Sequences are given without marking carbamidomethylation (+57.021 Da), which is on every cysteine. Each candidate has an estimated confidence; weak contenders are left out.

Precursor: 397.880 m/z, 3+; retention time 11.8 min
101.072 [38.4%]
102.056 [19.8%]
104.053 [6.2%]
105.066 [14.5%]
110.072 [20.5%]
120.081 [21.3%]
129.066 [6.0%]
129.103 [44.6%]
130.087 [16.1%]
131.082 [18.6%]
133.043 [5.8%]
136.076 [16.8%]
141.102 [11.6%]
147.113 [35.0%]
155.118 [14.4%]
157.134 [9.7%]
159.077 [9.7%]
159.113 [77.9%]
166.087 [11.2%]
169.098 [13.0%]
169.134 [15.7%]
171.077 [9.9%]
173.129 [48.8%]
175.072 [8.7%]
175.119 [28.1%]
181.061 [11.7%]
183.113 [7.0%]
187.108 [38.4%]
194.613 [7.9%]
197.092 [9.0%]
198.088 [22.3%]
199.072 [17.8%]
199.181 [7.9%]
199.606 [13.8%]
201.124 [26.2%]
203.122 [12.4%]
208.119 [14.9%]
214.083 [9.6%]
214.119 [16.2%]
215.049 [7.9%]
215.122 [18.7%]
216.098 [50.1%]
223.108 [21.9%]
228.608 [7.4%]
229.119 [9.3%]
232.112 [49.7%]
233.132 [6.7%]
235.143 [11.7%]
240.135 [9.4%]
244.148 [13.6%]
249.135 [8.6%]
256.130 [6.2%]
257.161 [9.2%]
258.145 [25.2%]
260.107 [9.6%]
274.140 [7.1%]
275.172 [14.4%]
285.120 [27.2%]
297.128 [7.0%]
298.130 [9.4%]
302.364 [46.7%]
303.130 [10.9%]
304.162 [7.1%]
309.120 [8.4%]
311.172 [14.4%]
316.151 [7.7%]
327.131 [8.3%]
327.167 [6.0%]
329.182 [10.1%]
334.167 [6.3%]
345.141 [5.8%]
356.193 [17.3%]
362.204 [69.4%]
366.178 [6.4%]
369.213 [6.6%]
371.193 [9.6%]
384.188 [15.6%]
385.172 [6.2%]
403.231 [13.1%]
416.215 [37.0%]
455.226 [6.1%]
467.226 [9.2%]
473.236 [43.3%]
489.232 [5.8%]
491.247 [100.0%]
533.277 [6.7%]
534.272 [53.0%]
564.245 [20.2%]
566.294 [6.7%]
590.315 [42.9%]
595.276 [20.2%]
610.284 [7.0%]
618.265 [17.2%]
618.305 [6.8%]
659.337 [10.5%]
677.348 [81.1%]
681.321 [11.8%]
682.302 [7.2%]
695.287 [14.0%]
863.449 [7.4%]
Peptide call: ISQSVSVESQK (0.99)
Intensity explained: 42%; Bonds covered: 9 of 10; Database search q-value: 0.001; Neutral mass: 1190.618 Da
Peak identities: y4 491.247, y6 677.348, y3 362.204, a2 173.129, y1-H2O 129.103, y4-H2O 473.236, y5 590.315, Q immonium 101.072, b4 416.215, y1 147.113, internal SQS-H2O 285.120, b2 201.124, y2-NH3 258.145, E immonium 102.056, y1-NH3 130.087, y2 275.172, b3-H2O 311.172, internal SQS 303.130, y6-H2O 659.337, b3 329.182, y2-H2O 257.161, internal ESQ-H2O 327.131, internal SVE 316.151, y8 863.449, internal SVS 274.140, b2-H2O 183.113, internal SVS-H2O 256.130, internal ESQ 345.141

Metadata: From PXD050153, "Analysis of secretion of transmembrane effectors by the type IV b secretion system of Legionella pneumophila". Sample origin: Legionella pneumophila. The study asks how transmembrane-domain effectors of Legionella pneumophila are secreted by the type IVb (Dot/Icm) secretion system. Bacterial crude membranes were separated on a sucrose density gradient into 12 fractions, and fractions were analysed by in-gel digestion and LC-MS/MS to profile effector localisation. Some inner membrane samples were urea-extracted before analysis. Peptides were produced with trypsin as the protease. Fragmentation by HCD; spectra measured on Q Exactive.